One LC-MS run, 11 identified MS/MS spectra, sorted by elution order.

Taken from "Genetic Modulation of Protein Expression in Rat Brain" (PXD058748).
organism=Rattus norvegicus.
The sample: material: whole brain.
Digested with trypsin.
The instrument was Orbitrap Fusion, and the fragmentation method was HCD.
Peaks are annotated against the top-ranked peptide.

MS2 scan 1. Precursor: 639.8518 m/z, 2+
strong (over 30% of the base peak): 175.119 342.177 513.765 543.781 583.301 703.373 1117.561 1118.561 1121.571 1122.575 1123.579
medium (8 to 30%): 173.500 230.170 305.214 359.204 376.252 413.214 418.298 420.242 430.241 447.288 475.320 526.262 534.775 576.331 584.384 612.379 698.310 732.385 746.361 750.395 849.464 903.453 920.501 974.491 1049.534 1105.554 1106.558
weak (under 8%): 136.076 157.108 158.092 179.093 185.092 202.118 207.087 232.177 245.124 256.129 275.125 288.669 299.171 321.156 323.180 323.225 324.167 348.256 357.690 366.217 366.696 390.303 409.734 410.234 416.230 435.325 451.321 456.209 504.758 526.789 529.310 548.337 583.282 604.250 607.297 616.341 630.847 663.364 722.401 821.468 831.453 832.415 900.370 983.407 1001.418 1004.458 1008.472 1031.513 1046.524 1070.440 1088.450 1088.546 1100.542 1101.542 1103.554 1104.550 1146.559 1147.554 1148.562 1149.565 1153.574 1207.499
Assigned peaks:
157.108	y1-H2O
158.092	y1-NH3
175.119	y1
245.124	y2-NH3
256.129	internal-APS
305.214	whole tag
342.177	y3-NH3
348.256	a1
359.204	y3
376.252	b1
413.214	y4-NH3
430.241	y4
447.288	b2
529.310	y5
548.337	a3
576.331	b3
616.341	y6
630.847	parent-H2O^2
663.364	b4
703.373	y7
722.401	a5
732.385	b5-H2O
750.395	b5
821.468	a6
831.453	b6-H2O
832.415	y8
849.464	b6
903.453	y9
920.501	b7
First choice: [TMTpro]-AAESSVAPSR
Certainty: 99%
Explained intensity: 30%; Organism: Rattus norvegicus; Residues whose order the peaks leave open: P8-S9

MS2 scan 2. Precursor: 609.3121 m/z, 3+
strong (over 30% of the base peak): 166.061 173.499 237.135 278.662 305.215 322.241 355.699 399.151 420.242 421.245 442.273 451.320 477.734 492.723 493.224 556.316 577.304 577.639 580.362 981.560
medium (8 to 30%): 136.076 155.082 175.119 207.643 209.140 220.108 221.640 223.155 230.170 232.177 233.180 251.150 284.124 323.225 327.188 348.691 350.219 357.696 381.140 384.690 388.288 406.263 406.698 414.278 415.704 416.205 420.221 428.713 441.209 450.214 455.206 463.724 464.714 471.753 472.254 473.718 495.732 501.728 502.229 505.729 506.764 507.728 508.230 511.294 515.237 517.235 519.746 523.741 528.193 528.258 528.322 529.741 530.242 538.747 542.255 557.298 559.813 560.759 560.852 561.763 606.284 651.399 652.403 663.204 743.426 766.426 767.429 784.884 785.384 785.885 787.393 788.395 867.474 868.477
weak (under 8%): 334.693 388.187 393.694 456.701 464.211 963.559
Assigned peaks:
136.076	Imm-Y
221.640	b1^2
278.662	b2^2
284.124	internal-PGE
305.215	whole tag
327.188	b3^2
355.699	b4^2
399.151	internal-PGED
414.278	a1
420.221	b5^2
442.273	b1
451.320	y1
477.734	b6^2
528.193	internal-PGEDE
528.322	a2
542.255	b7^2
556.316	b2
580.362	y2
743.426	y3
First choice: [TMTpro]-HNPGEDEYEK[TMTpro]
Certainty: 99%
Explained intensity: 33%; Organism: Rattus norvegicus; Residues whose order the peaks leave open: none

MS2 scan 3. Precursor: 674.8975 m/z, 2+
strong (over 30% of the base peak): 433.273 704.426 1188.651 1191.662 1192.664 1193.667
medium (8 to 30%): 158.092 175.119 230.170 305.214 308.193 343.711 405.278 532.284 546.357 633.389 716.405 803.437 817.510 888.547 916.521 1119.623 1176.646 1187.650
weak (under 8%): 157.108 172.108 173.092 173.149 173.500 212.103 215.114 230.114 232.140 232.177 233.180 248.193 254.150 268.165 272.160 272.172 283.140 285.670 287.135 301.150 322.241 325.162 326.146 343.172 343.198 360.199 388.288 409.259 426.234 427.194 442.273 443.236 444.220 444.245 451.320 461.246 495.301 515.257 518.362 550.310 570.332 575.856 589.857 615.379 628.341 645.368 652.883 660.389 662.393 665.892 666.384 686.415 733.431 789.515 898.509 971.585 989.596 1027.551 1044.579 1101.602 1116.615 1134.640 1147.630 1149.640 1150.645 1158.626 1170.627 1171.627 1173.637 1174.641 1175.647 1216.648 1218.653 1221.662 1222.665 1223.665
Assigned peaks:
157.108	y1-H2O
158.092	y1-NH3
175.119	y1
215.114	y2-NH3
232.140	y2
254.150	internal-ISA-H2O
272.160	internal-ISA
283.140	internal-ATQ-H2O
287.135	internal-TQG
301.150	internal-ATQ
305.214	whole tag
343.172	y3-NH3
343.198	internal-SAIA
360.199	y3
405.278	a1
433.273	b1
443.236	y4-H2O
444.220	y4-NH3
461.246	y4
515.257	y5-NH3
518.362	a2
532.284	y5
546.357	b2
615.379	b3-H2O
628.341	y6-NH3
633.389	b3
645.368	y6
665.892	parent-H2O^2
666.384	parent-NH3^2
686.415	b4-H2O
704.426	b4
716.405	y7
789.515	a5
803.437	y8
817.510	b5
888.547	b6
898.509	y9-H2O
916.521	y9
971.585	b7-H2O
989.596	b7
First choice: [TMTpro]-QISAIATQGR
Certainty: 99%
Explained intensity: 41%; Organism: Rattus norvegicus; Residues whose order the peaks leave open: none

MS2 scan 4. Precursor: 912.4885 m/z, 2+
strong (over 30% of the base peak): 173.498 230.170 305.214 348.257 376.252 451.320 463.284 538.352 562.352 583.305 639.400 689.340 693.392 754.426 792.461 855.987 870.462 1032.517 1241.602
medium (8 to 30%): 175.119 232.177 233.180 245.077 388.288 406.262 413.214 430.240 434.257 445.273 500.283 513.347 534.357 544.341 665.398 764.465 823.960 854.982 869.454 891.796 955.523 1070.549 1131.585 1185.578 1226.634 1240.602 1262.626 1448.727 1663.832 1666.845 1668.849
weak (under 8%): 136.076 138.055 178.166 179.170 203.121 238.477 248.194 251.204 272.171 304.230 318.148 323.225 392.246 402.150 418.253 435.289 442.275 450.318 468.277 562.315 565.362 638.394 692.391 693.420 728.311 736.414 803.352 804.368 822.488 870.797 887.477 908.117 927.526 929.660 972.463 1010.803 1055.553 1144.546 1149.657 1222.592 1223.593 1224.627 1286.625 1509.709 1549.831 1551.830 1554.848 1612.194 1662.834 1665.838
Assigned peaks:
136.076	Imm-Y
305.214	whole tag
318.148	internal-SVM
348.257	a1
376.252	b1
435.289	a2
445.273	b2-H2O
451.320	y1
463.284	b2
534.357	a3
538.352	y2
544.341	b3-H2O
562.352	b3
639.400	y3
665.398	a4
693.392	b4
736.414	y4-H2O
754.426	y4
764.465	a5
792.461	b5
869.454	y5
927.526	a6
955.523	b6
1032.517	y6
1070.549	b7
1131.585	y7
1185.578	b8
1262.626	y8
1286.625	b9
1448.727	y10
First choice: [TMTpro]-ASVMVYDDTSK[TMTpro]
Certainty: 99%
Explained intensity: 53%; Residues whose order the peaks leave open: none

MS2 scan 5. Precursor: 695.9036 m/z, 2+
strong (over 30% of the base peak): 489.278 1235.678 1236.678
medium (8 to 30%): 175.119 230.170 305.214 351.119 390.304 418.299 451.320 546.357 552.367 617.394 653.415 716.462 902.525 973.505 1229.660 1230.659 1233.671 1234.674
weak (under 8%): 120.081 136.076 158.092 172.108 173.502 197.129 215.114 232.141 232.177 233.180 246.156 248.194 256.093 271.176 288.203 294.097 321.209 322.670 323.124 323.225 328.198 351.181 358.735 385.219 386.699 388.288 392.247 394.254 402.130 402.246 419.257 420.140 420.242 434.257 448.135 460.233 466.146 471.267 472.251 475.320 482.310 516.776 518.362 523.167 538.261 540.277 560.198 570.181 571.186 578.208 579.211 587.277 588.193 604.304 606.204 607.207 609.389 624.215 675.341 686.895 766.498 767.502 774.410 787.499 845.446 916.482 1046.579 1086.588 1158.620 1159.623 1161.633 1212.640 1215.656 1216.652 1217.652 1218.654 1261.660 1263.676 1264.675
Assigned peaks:
158.092	y1-NH3
175.119	y1
215.114	y2-NH3
232.141	y2
305.214	whole tag
328.198	y3-NH3
385.219	y4-NH3
390.304	a1
402.246	y4
418.299	b1
471.267	y5-H2O
472.251	y5-NH3
475.320	b2
489.278	y5
518.362	a3
546.357	b3
587.277	y6-NH3
604.304	y6
617.394	b4
675.341	y7
686.895	parent-H2O^2
716.462	b5
774.410	y8
787.499	b6
845.446	y9
902.525	b7
916.482	y10
973.505	y11
1046.579	b9
First choice: [TMTpro]-LGAAVADSGIGR
Certainty: 99%
Explained intensity: 42%; Residues whose order the peaks leave open: none

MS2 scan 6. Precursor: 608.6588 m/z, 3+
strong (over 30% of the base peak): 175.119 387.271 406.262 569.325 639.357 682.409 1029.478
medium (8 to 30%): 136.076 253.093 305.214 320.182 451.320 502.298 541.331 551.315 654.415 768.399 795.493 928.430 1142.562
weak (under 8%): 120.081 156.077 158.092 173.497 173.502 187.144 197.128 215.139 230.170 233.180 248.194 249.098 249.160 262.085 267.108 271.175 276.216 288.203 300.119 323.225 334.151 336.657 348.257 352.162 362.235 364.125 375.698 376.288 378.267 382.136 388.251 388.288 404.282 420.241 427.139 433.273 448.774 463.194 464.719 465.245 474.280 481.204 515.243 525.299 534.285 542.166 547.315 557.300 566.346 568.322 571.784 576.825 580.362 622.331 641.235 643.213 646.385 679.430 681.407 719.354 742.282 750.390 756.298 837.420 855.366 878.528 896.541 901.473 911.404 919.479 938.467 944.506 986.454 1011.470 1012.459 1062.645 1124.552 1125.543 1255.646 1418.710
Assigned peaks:
136.076	Imm-Y
158.092	y1-NH3
175.119	y1
187.144	internal-LT-CO
197.128	internal-LT-H2O
215.139	internal-LT
249.098	internal-EH-H2O
253.093	internal-HD
262.085	internal-TC[Carbamidomethyl]
267.108	internal-EH
271.175	y2-NH3
288.203	y2
305.214	whole tag
320.182	y5^2
352.162	internal-HDV
364.125	internal-EHD-H2O
375.698	y6-H2O^2
378.267	a1
382.136	internal-EHD
387.271	y3
406.262	b1
427.139	internal-C[Carbamidomethyl]EH
464.719	y7^2
465.245	internal-HDVL
481.204	internal-EHDV
502.298	y4
515.243	y8^2
541.331	a2
542.166	internal-C[Carbamidomethyl]EHD
551.315	b2-H2O
569.325	b2
571.784	y9^2
622.331	y5-NH3
639.357	y5
654.415	a3
682.409	b3
719.354	b9^2
750.390	y6-H2O
768.399	y6
795.493	b4
878.528	b5-H2O
896.541	b5
911.404	y7-NH3
928.430	y7
1011.470	y8-H2O
1012.459	y8-NH3
1029.478	y8
1124.552	y9-H2O
1125.543	y9-NH3
1142.562	y9
1255.646	y10
1418.710	y11
First choice: [TMTpro]-TYILTC[Carbamidomethyl]EHDVLR
Certainty: 99%
Explained intensity: 79%; Residues whose order the peaks leave open: none

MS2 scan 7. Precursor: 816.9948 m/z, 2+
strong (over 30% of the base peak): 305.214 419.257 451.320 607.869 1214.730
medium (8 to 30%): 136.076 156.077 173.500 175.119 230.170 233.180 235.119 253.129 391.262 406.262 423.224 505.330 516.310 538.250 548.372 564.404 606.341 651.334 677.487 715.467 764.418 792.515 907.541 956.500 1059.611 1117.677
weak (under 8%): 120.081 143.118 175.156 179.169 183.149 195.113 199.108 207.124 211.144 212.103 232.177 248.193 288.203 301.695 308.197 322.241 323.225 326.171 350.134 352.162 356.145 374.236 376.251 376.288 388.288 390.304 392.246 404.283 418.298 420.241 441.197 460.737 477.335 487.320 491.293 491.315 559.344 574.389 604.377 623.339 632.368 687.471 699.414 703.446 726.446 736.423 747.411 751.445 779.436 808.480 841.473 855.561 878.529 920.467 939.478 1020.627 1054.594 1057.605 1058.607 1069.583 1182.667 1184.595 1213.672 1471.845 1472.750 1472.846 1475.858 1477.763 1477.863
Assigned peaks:
183.149	internal-PI-CO
195.113	internal-PP
211.144	internal-PI
305.214	whole tag
308.197	internal-PPI
326.171	internal-PID
391.262	a1
419.257	b1
423.224	internal-PPID
441.197	internal-PIDD
451.320	y1
516.310	b2
538.250	internal-PPIDD
559.344	y7^2
564.404	y2
607.869	y8^2
651.334	internal-PPIDDL
677.487	y3
726.446	b4
792.515	y4
808.480	parent-NH3^2
841.473	b5
907.541	y5
939.478	b6-NH3
956.500	b6
1020.627	y6
1069.583	b7
1117.677	y7
1182.667	b8
1214.730	y8
First choice: [TMTpro]-NPPIDDLIK[TMTpro]
Certainty: 99%
Explained intensity: 52%; Residues whose order the peaks leave open: none

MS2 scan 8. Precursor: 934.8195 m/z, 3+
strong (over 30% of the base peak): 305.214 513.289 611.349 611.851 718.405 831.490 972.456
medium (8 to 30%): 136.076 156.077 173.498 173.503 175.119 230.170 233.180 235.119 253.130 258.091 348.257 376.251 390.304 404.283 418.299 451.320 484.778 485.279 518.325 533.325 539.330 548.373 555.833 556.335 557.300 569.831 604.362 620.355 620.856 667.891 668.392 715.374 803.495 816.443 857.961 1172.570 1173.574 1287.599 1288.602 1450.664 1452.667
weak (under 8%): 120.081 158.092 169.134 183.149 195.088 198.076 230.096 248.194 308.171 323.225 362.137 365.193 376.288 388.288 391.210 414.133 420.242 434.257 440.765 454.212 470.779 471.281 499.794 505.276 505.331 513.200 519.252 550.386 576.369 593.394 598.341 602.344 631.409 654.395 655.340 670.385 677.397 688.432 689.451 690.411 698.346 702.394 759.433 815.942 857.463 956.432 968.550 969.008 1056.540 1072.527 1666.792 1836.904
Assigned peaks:
136.076	Imm-Y
158.092	y1-NH3
175.119	y1
195.088	internal-HG
230.096	internal-PC[Carbamidomethyl]-CO
258.091	internal-PC[Carbamidomethyl]
305.214	whole tag
308.171	internal-LHG
365.193	internal-NLH
376.288	a1
404.283	b1
454.212	internal-VPC[Carbamidomethyl]P
484.778	b6^2
485.279	b6^2 M+1
505.331	a2
513.289	b7^2
519.252	y4
533.325	b2
569.831	b8^2
576.369	a3
604.362	b3
611.349	b9-H2O^2
611.851	b9-H2O^2 M+1
620.355	b9^2
620.856	b9^2 M+1
667.891	b10-H2O^2
668.392	b10-H2O^2 M+1
690.411	a4
698.346	y6-NH3
715.374	y6
718.405	b4
803.495	a5
815.942	b12^2
831.490	b5
857.463	b13-H2O^2
857.961	b13-NH3^2
968.550	b6
972.456	y8
1172.570	y10
1173.574	y10 M+1
1287.599	y11
1450.664	y12
First choice: [TMTpro]-VEANLHGLTLYDTVPC[Carbamidomethyl]PVTNER
Certainty: 99%
Explained intensity: 61%; Residues whose order the peaks leave open: T13-V14, P15-C16, P17-V18, T19-E21

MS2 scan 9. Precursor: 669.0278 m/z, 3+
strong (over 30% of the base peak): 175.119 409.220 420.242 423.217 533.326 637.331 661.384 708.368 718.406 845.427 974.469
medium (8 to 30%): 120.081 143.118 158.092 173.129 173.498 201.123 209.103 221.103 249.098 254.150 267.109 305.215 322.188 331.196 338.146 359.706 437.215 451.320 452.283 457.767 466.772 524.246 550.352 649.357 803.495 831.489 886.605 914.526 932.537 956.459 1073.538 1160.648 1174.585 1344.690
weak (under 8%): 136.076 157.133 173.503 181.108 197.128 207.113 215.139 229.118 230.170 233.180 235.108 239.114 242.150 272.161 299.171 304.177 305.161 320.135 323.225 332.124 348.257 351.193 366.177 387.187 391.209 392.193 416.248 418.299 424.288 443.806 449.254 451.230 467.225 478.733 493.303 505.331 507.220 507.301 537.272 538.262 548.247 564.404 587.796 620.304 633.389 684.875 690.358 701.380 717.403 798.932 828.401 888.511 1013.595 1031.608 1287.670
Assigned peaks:
120.081	Imm-F
158.092	y1-NH3
173.129	internal-TV-CO
175.119	y1
181.108	internal-HA-CO
197.128	internal-LT-H2O
201.123	internal-TV
207.113	internal-SF-CO
209.103	internal-HA
215.139	internal-LT
229.118	internal-VE
235.108	internal-SF
239.114	internal-EH-CO
242.150	internal-LQ
249.098	internal-EH-H2O
254.150	internal-GLT-H2O
267.109	internal-EH
272.161	internal-GLT
299.171	internal-LQG
304.177	y2-H2O
305.161	y2-NH3
305.215	whole tag
320.135	internal-EHA-H2O
322.188	y2
338.146	internal-EHA
366.177	internal-VEH
387.187	internal-AIDS
391.209	y3-H2O
392.193	y3-NH3
409.220	y3
420.242	b1
423.217	y7^2
437.215	internal-VEHA
451.230	internal-EHAI
467.225	internal-TVEH
478.733	y8-H2O^2
505.331	a2
507.220	y4-NH3
524.246	y4
533.326	b2
537.272	y9^2
587.796	y10^2
620.304	y5-NH3
633.389	a3
637.331	y5
649.357	b9^2
661.384	b3
684.875	b10^2
690.358	y6-H2O
701.380	b4-NH3
708.368	y6
718.406	b4
798.932	b12^2
803.495	a5
828.401	y7-NH3
831.489	b5
845.427	y7
914.526	b6-H2O
932.537	b6
956.459	y8-H2O
974.469	y8
1013.595	b7-H2O
1031.608	b7
1073.538	y9
1160.648	b8
1174.585	y10
1287.670	y11
1344.690	y12
First choice: [TMTpro]-DLQGLTVEHAIDSFR
Certainty: 99%
Explained intensity: 82%; Organism: Rattus norvegicus; Residues whose order the peaks leave open: none

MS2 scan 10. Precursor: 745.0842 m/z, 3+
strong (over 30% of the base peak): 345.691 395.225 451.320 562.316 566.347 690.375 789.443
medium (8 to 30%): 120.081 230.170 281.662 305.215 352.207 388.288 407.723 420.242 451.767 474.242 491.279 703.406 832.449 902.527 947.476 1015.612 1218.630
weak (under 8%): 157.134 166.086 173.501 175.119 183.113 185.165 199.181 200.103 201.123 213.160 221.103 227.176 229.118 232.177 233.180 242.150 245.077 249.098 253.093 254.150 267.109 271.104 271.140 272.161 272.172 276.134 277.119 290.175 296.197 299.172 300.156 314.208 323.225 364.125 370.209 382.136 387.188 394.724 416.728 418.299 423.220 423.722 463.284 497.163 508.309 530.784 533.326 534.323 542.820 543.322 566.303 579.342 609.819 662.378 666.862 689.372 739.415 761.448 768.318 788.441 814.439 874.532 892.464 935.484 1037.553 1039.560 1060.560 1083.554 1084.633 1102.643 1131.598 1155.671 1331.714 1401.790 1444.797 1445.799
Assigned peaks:
183.113	internal-LS-H2O
185.165	internal-VI-CO
199.181	internal-IL-CO
200.103	internal-AQ
201.123	internal-LS
213.160	internal-VI
227.176	internal-IL
229.118	internal-ID
245.077	internal-DE
249.098	internal-EH-H2O
253.093	internal-HD
254.150	internal-LSA-H2O
267.109	internal-EH
271.140	internal-AAQ
272.161	internal-LSA
296.197	internal-ILS-H2O
299.172	internal-AQV
300.156	internal-AID
305.215	whole tag
314.208	internal-ILS
352.207	y3^2
364.125	internal-DEH-H2O
370.209	internal-AAQV
382.136	internal-DEH
387.188	internal-SAID
407.723	y4-H2O^2
416.728	y4^2
420.242	b1
451.320	y1
463.284	a2
474.242	y5^2
491.279	b2
497.163	internal-DEHD
530.784	y6^2
534.323	a3
562.316	b3
566.303	y7^2
566.347	y2
609.819	y8^2
662.378	a4
690.375	b4
703.406	y3
761.448	a5
789.443	b5
814.439	y4-H2O
832.449	y4
874.532	a6
902.527	b6
947.476	y5
1015.612	b7
1060.560	y6
1084.633	b8-H2O
1102.643	b8
1131.598	y7
1155.671	b9-H2O
1218.630	y8
1331.714	y9
1401.790	b11
1444.797	y10
1445.799	y10 M+1
First choice: [TMTpro]-DAAQVILSAIDEHDK[TMTpro]
Certainty: 99%
Explained intensity: 73%; Organism: Rattus norvegicus; Residues whose order the peaks leave open: none

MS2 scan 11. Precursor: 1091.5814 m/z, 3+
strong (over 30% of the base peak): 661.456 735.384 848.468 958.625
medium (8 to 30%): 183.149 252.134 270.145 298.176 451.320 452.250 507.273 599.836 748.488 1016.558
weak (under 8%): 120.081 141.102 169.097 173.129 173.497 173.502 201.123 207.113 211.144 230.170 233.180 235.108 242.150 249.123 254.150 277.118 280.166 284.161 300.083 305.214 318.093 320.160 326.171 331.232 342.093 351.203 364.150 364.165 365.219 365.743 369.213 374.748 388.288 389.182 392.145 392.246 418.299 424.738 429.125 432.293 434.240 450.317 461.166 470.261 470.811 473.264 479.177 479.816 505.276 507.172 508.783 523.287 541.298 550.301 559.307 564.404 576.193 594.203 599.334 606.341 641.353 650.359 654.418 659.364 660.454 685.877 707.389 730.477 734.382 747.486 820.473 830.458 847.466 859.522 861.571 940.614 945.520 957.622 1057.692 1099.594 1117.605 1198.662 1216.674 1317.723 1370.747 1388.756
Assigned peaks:
120.081	Imm-F
141.102	internal-PA-CO
169.097	internal-PA
173.129	internal-TV-CO
183.149	internal-IP-CO
201.123	internal-TV
207.113	internal-FS-CO
211.144	internal-IP
235.108	internal-FS
249.123	internal-FE-CO
252.134	internal-PAT-H2O
270.145	internal-PAT
277.118	internal-FE
280.166	internal-PLS-H2O
284.161	internal-SVP
298.176	internal-PLS
300.083	internal-DDS-H2O
305.214	whole tag
318.093	internal-DDS
320.160	internal-TAF
331.232	y3^2
364.150	internal-SFE
365.743	y4-H2O^2
369.213	internal-PATV
374.748	y4^2
392.145	internal-FED
392.246	b1
451.320	y1
470.261	internal-PATVT
470.811	y6-H2O^2
479.177	internal-SFED
479.816	y6^2
507.172	internal-FEDD
507.273	b2
541.298	internal-PATVTA
564.404	y2
606.341	b3
661.456	y3
707.389	a4
730.477	y4-H2O
735.384	b4
748.488	y4
820.473	a5
830.458	b5-H2O
848.468	b5
861.571	y5
940.614	y6-H2O
945.520	b6
958.625	y6
1016.558	b7
1057.692	y7
1099.594	b8-H2O
1117.605	b8
1198.662	b9-H2O
1216.674	b9
1317.723	b10
1370.747	b11-H2O
1388.756	b11
First choice: [TMTpro]-SDVEIPATVTAFSFEDDSVPLSPLK[TMTpro]
Certainty: 99%
Explained intensity: 79%; Organism: Rattus norvegicus; Residues whose order the peaks leave open: F12-S18